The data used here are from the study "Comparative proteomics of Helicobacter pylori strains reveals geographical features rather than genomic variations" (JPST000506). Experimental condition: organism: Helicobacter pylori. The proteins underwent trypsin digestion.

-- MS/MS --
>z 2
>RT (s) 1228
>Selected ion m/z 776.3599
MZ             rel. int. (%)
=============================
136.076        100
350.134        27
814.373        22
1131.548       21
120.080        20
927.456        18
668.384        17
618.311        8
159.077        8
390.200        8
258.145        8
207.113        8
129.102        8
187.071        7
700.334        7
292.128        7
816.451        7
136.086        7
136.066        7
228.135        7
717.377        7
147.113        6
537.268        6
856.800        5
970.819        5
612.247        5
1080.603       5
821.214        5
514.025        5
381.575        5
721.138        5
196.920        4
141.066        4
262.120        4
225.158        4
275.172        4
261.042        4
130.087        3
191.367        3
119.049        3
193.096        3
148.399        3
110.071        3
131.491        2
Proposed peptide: GEYAGFINYFNEK - 0.99
Formula: C73H98N16O22; Explained intensity: 68%; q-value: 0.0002; Stretches of unproven order: G1-E2, G5-F6, N11-E12
Annotation:
mz,ion
136.076,immonium Y
350.134,b3
814.373,y6
1131.548,y9
120.080,immonium F
927.456,y7
159.077,a2
390.200,y3
258.145,y2-H2O
129.102,y1-H2O
187.071,b2
700.334,y5
292.128,int. YAG
228.135,int. IN
147.113,y1
537.268,y4
262.120,int. FN
130.087,y1-NH3